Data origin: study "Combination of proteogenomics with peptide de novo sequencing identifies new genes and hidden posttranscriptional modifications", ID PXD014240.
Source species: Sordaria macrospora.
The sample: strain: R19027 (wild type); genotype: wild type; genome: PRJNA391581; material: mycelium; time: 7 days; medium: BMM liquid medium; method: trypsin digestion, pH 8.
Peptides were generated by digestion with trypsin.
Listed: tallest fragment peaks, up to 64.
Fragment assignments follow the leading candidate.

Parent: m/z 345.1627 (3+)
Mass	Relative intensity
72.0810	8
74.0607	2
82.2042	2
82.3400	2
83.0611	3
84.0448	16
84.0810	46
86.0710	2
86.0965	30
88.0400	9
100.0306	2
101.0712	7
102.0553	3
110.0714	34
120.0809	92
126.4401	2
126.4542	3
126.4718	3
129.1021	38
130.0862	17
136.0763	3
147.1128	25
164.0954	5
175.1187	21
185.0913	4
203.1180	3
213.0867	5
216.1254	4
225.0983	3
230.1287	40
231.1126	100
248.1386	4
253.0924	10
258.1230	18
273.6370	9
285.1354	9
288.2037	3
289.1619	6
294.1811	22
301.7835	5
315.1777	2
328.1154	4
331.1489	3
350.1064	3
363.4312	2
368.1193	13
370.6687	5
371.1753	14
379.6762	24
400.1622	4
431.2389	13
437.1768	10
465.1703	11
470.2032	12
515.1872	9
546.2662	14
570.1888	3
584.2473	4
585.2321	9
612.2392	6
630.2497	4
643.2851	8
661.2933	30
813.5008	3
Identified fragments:
y1 147.1128
y1^2 74.0607
y2 294.1811
y3 431.2389
y3^2 216.1254
y4 546.2662
y4^2 273.6370
y5 661.2933
y5^2 331.1489
y6^2 379.6762
y1-H2O 129.1021
y1-NH3 130.0862
y5-H2O 643.2851
y6-H2O^2 370.6687
b2-H2O 258.1230
b4-H2O 470.2032
b5-H2O 585.2321
a1 101.0712
a2 248.1386
int(PD-CO) 185.0913
int(PD) 213.0867
int(DH-CO) 225.0983
int(DH) 253.0924
int(HF) 285.1354
int(PDD) 328.1154
int(DDH) 368.1193
int(DHF) 400.1622
int(PDDH) 465.1703
int(DDHF) 515.1872
int(PDDHF) 612.2392
imm. Q-NH3 84.0448
imm. K-NH3 84.0810
imm. D 88.0400
imm. H 110.0714
imm. F 120.0809
Possible identities: {"QFPDDHFK": "99%"}
Modified residues: none | Elemental formula: C48H64N12O14 | Precursor mass error: -0.2 ppm | Neutral mass: 1032.466 Da